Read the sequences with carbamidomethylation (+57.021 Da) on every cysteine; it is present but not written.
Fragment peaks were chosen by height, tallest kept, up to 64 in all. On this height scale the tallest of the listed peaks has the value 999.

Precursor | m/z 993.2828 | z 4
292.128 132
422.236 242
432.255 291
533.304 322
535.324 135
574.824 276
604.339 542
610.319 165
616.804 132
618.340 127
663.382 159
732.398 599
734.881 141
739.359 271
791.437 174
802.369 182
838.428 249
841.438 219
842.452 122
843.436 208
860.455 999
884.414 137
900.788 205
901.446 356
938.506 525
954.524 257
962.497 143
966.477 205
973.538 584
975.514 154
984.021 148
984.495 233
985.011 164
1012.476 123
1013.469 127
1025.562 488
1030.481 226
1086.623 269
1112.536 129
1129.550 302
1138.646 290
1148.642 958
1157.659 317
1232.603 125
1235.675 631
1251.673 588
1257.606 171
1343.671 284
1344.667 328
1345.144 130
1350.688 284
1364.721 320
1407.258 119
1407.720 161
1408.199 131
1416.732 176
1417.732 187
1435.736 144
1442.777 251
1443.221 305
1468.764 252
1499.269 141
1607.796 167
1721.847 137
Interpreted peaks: 432.255 -> y4, 533.304 -> y5, 604.339 -> y6, 618.340 -> b11-NH3^2+, 732.398 -> y7, 734.881 -> b13^2+, 841.438 -> b7, 842.452 -> y8-H2O, 843.436 -> y8-NH3, 860.455 -> y8, 900.788 -> b24^3+, 954.524 -> b8, 973.538 -> y9, 1025.562 -> b9, 1086.623 -> y10, 1138.646 -> b10, 1157.659 -> y11, 1251.673 -> y23^2+, 1350.688 -> b24^2+, 1407.720 -> y26-H2O^2+, 1416.732 -> y26^2+, 1468.764 -> b13, 1499.269 -> b27^2+
Sequence: LKENDQILAINDTPLDQNISHQQAIALLQQATGSLR (probable)
Mods: none | Elemental formula: C170H285N51O58 | Matched intensity: 44% | Backbone bonds with an ion: 14 of 35 | Precursor neutral mass: 3969.102 Da
Apparently also in the isolation window: QYPPSTQVEVQNDGAESPIFQQLFQK (3+, m/z 993.49): 292.128 -> b2, 422.236 -> y3, 535.324 -> y4, 663.382 -> y5, 791.437 -> y6, 802.369 -> b7, 938.506 -> y7, 1030.481 -> b9, 1129.550 -> b10, 1148.642 -> y9, 1235.675 -> y10, 1257.606 -> b11, 1364.721 -> y11, 1607.796 -> y14, 1721.847 -> y15

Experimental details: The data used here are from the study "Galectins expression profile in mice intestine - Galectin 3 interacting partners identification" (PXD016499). Sample from Mus musculus. Recorded for this sample: strain: C57BL/6; material: jejunum enterocytes. Cleavage enzyme: trypsin. These are HCD spectra.